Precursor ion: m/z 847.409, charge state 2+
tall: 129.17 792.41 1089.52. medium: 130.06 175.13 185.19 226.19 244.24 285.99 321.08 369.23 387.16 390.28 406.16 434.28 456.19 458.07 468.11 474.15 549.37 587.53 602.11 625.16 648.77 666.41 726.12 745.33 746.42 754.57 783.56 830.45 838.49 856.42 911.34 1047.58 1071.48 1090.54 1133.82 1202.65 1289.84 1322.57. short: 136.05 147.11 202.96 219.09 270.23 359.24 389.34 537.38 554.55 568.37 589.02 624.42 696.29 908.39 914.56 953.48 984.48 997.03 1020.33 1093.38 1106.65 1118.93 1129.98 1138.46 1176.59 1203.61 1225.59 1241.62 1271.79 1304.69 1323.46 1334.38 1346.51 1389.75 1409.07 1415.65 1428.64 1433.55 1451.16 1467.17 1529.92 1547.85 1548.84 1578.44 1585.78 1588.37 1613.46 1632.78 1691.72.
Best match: DSTTSISQEPVDLSSK 0.99
Intensity explained: 47%; Bond coverage: 9 of 15; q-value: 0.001
Annotation: 147.11 -> y1; 321.08 -> y3; 434.28 -> y4; 549.37 -> y5; 745.33 -> y7; 1089.52 -> y10; 1202.65 -> y11; 602.11 -> y11++; 1289.84 -> y12; 202.96 -> b2; 1547.85 -> b15; 129.17 -> y1-H2O; 856.42 -> y8-H2O; 984.48 -> y9-H2O; 1071.48 -> y10-H2O; 185.19 -> b2-H2O; 285.99 -> b3-H2O; 387.16 -> b4-H2O; 474.15 -> b5-H2O; 175.13 -> a2; 792.41 -> a8; 838.49 -> parent-H2O++; 746.42 -> y7 isotope; 1090.54 -> y10 isotope; 1203.61 -> y11 isotope

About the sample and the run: The sample material stems from Xenopus laevis. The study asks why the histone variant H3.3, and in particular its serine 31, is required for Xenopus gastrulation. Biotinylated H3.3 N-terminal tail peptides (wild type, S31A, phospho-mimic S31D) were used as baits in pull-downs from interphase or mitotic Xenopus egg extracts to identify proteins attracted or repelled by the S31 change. Digest: trypsin. MS instrument: Orbitrap Fusion | fragmentation: HCD. MS2 resolution: low (0.5 m/z tolerance).